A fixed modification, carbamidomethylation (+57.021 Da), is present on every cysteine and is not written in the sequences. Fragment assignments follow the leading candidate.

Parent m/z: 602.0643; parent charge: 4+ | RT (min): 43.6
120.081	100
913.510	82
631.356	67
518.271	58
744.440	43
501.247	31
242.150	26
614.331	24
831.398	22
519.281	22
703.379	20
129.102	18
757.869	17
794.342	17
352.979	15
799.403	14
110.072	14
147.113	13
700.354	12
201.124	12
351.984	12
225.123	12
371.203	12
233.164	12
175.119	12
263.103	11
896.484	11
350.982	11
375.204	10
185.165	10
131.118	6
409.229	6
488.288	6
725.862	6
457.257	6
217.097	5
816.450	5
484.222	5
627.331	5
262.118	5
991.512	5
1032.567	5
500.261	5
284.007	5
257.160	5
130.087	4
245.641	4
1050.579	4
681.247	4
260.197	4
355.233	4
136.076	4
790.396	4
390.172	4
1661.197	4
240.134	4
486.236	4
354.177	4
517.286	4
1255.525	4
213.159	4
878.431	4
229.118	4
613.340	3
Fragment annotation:
| m/z | ion |
|---|---|
| 147.113 | y1 |
| 260.197 | y2 |
| 488.288 | y4 |
| 703.379 | y6 |
| 816.450 | y7 |
| 913.510 | y8 |
| 457.257 | y8²⁺ |
| 1050.579 | y9 |
| 700.354 | y12²⁺ |
| 757.869 | y13²⁺ |
| 831.398 | y14²⁺ |
| 257.160 | b2 |
| 371.203 | b3 |
| 518.271 | b4 |
| 631.356 | b5 |
| 744.440 | b6 |
| 129.102 | y1-H2O |
| 130.087 | y1-NH3 |
| 896.484 | y8-NH3 |
| 1032.567 | y9-H2O |
| 799.403 | y14-CH4SO²⁺ |
| 240.134 | b2-NH3 |
| 120.081 | b2-H2O²⁺ |
| 354.177 | b3-NH3 |
| 500.261 | b4-H2O |
| 501.247 | b4-NH3 |
| 613.340 | b5-H2O |
| 614.331 | b5-NH3 |
| 262.118 | NF internal |
| 263.103 | FD internal |
| 375.204 | NFL internal |
| 110.072 | imm. H |
Candidates, best first:
1. KQNFLLFDM(ox)TTHPLTNNNIK (near certain)
Mods: oxidation on M9
Monoisotopic mass: 2404.2209 Da
Precursor error: +3.0 ppm
Source protein: Golgi phosphoprotein 3 (GOLPH3, Q9H4A6)
Taxon: Homo sapiens
Precursor neutral mass: 2404.228 Da

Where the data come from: The sample originates from Homo sapiens. How were the ions fragmented? By HCD.